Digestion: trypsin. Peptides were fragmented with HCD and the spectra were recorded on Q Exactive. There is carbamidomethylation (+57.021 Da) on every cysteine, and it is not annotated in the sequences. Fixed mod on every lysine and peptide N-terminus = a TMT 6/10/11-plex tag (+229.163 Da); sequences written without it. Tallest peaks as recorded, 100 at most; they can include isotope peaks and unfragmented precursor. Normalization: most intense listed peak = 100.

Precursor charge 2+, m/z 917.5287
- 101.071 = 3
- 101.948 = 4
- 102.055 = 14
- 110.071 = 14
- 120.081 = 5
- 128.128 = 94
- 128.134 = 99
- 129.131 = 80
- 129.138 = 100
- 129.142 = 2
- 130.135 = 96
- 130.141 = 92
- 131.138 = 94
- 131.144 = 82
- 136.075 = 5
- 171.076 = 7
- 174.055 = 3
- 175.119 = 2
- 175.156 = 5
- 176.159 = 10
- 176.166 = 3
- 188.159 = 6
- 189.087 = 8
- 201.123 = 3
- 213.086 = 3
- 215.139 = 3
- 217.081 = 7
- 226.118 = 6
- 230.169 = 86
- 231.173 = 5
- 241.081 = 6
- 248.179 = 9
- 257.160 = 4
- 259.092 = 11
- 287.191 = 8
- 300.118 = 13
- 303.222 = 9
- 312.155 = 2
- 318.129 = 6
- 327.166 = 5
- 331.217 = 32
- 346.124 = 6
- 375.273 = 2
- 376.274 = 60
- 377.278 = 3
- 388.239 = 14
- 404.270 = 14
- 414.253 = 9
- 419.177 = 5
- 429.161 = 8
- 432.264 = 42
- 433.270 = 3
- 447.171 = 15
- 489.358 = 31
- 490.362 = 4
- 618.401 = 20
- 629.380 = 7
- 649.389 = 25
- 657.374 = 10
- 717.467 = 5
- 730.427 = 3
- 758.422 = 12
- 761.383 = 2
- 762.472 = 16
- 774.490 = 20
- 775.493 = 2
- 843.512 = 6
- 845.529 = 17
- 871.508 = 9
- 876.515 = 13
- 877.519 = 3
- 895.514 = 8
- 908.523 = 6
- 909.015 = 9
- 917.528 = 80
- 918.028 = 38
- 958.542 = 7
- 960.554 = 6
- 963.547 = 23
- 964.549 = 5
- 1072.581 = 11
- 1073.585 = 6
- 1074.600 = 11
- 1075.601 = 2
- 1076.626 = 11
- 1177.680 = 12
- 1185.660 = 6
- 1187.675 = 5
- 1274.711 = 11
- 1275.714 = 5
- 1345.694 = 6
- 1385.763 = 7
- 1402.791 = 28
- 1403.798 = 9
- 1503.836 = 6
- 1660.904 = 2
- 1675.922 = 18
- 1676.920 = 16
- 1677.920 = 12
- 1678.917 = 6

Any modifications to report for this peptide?
The answer is no.

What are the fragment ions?
m/z 376.274: y(1)
m/z 489.358: y(2)
m/z 649.389: y(3)
m/z 762.472: y(4)
m/z 876.515: y(5)
m/z 963.547: y(6)
m/z 1076.626: y(7)
m/z 1177.680: y(8)
m/z 1402.791: y(10)
m/z 1503.836: y(11)
m/z 331.217: b(1)
m/z 432.264: b(2)
m/z 657.374: b(4)
m/z 758.422: b(5)
m/z 871.508: b(6)
m/z 958.542: b(7)
m/z 1072.581: b(8)
m/z 1185.660: b(9)
m/z 1345.694: b(10)
m/z 1385.763: y(10)-NH3
m/z 414.253: b(2)-H2O
m/z 303.222: a(1)
m/z 404.270: a(2)
m/z 629.380: a(4)
m/z 730.427: a(5)
m/z 843.512: a(6)
m/z 908.523: precursor-H2O++
m/z 909.015: precursor-NH3++
m/z 917.528: precursor++
m/z 201.123: int(LS)
m/z 215.139: int(TL)
m/z 226.118: int(PQ)
m/z 327.166: int(TPQ)
m/z 101.071: Imm-Q
m/z 230.169: intact tag
m/z 128.128: tag reporter
m/z 128.134: tag reporter
m/z 129.131: tag reporter
m/z 129.138: tag reporter
m/z 129.142: tag reporter
m/z 130.135: tag reporter
m/z 130.141: tag reporter
m/z 131.138: tag reporter
m/z 131.144: tag reporter
m/z 231.173: intact tag iso1
m/z 377.278: y(1) iso1
m/z 433.270: b(2) iso1
m/z 490.362: y(2) iso1
m/z 877.519: y(5) iso1
m/z 918.028: precursor++ iso1
m/z 964.549: y(6) iso1
m/z 1073.585: b(8) iso1
m/z 1403.798: y(10) iso1

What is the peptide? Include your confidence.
{"TTPQTLSNLCLK": "99%"}

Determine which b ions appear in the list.
b1, b2, b4, b5, b6, b7, b8, b9 and b10.